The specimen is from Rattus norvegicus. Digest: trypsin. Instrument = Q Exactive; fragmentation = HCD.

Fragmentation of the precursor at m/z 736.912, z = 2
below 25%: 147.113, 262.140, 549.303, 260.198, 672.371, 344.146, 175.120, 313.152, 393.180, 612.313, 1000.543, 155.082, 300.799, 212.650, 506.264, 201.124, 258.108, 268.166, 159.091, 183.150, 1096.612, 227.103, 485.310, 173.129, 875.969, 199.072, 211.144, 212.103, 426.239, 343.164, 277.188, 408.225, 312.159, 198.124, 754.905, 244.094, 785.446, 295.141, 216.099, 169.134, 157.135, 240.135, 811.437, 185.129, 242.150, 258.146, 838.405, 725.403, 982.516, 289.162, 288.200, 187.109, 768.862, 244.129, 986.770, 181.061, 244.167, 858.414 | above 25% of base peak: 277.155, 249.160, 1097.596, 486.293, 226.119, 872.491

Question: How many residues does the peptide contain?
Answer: Residues: 12.

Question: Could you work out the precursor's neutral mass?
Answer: 1471.809 Da, i.e. (m/z − 1.00728) × 2.

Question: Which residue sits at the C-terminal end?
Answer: Lysine (K)

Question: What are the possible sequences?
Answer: LYVPQSLWPQ[Deamidated]IK
Estimated probability: 98%
Next best: none close

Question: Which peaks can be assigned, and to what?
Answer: 277.155 = b2, 249.160 = a2, 1097.596 = y9, 486.293 = y4, 226.119 = PQ internal, 872.491 = y7, 147.113 = y1, 549.303 = y9(2+), 260.198 = y2, 672.371 = y5, 313.152 = PQS internal, 612.313 = PQSLW internal, 1000.543 = y8, 201.124 = SL internal, 159.091 = immonium W, 227.103 = PQ[Deamidated] internal, 173.129 = SL-CO internal, 198.124 = PQ-CO internal, 785.446 = y6, 295.141 = PQS-H2O internal, 216.099 = QS internal

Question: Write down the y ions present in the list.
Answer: y1, y2, y4, y5, y6, y7, y8 and y9.